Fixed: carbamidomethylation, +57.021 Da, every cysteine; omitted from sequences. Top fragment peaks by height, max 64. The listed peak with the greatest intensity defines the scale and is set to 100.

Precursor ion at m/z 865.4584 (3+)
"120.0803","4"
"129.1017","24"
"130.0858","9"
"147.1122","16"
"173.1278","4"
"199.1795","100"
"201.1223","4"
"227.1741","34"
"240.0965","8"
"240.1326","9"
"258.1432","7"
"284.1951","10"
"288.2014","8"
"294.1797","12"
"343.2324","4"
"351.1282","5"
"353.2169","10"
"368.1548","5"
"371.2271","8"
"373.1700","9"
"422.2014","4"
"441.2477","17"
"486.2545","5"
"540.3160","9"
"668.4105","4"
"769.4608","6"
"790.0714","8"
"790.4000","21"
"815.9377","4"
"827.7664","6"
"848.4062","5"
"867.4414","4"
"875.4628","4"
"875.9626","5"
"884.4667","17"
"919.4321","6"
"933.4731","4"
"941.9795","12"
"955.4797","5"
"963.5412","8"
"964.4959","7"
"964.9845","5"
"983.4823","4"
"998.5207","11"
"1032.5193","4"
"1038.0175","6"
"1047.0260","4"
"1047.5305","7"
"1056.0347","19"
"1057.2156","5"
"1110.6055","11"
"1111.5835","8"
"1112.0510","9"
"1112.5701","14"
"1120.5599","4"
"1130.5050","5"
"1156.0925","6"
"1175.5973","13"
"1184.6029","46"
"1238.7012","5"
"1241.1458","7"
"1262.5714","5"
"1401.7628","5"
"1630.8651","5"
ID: LLGSIDIDHTQYKFGHTKVFFK - 99%
Molecular formula: C123H184N30O32 | Theoretical neutral mass: 2593.3693 Da | Mass error: -6.1 ppm | Cleavages seen: 19 of 21 | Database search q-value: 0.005 | Observed mass: 2593.353 Da
Peak annotations: a2 (199.1795), y20 2+ (1184.6029), b2 (227.1741), y1-H2O (129.1017), y20 3+ isotope (790.4000), y17 2+ (1056.0347), y3 (441.2477), y14 2+ (884.4667), y1 (147.1122), y18 2+ (1112.5701), b11-H2O (1175.5973), y2 (294.1797), y15 2+ (941.9795), y9 (1110.6055), y16 2+ (998.5207), b4-H2O (353.2169), b3 (284.1951), y1-NH3 (130.0858), y4 (540.3160), int(LGS-H2O) (240.1326), int(GSID) (373.1700), y8 (963.5412), y20 3+ (790.0714), b4 (371.2271), y17-H2O 2+ isotope (1047.5305), int(LGS) (258.1432), y21 2+ (1241.1458), y19 2+ (1156.0925), y6 (769.4608), y21 3+ (827.7664), b17-NH3 2+ (955.4797), y10 (1238.7012), y11 (1401.7628), y14-H2O 2+ isotope (875.9626), y13 (1630.8651), y13 2+ (815.9377), y14-H2O 2+ (875.4628), F immonium (120.0803), y17-H2O 2+ (1047.0260), y5 (668.4105), a4 (343.2324), int(SI-CO) (173.1278), int(SI) (201.1223), y15-NH3 2+ (933.4731)

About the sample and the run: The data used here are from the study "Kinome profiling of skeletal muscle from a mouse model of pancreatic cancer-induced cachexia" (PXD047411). The specimen is from Mus musculus. Recorded for this sample: strain: C57BL/6J; material: quadriceps muscle; extract: multiplexed kinase inhibitor bead enrichment. Protease used: trypsin. Fragmentation was carried out by HCD, with Q Exactive HF as the instrument.